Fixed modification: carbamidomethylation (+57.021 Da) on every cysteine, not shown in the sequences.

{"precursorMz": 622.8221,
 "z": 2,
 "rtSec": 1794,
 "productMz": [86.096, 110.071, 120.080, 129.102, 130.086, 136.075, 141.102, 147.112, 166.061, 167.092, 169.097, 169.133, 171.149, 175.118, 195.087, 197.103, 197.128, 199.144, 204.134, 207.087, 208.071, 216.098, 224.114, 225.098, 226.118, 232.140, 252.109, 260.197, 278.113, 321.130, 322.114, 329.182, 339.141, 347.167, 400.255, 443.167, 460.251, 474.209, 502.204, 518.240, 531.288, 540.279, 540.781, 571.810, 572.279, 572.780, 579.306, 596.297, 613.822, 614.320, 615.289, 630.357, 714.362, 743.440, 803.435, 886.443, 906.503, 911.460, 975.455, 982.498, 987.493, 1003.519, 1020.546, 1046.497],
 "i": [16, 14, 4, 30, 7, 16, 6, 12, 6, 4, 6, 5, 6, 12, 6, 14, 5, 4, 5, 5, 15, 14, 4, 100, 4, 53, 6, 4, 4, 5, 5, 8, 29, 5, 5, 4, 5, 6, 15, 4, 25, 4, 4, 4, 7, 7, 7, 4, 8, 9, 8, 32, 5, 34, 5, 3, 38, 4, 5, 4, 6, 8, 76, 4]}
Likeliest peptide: SHNYLVAIDGR
Conf.: 0.99
Modified residues: none; Formula: C54H85N17O17; Error: -1.0 ppm; Species: Prevotella intermedia; Observed mass: 1243.630 Da
Assigned peaks: 86.096 imm(L/I), 110.071 imm(H), 136.075 imm(Y), 175.118 y1, 197.103 a2, 207.087 b2-H2O, 224.114 HN-CO internal, 225.098 b2, 232.140 y2, 252.109 HN internal, 278.113 NY internal, 321.130 b3-H2O, 322.114 b3-NH3, 339.141 b3, 347.167 y3, 460.251 y4, 474.209 a4, 502.204 b4, 531.288 y5, 579.306 y10++, 613.822 precursor-H2O++, 614.320 precursor-H2O++ isotope, 615.289 b5, 630.357 y6, 714.362 b6, 743.440 y7, 906.503 y8, 1003.519 y9-NH3, 1020.546 y9

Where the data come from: This sample is of Prevotella intermedia ATCC 25611 = DSM 20706 origin. Experimental condition: strain: ATCC 25611; medium: brain-heart infusion and tryptic soy broth with hemin, vitamin K and cysteine; time: 24 h growth. Peptides were produced with trypsin as the protease. Instrument = Orbitrap Fusion Lumos.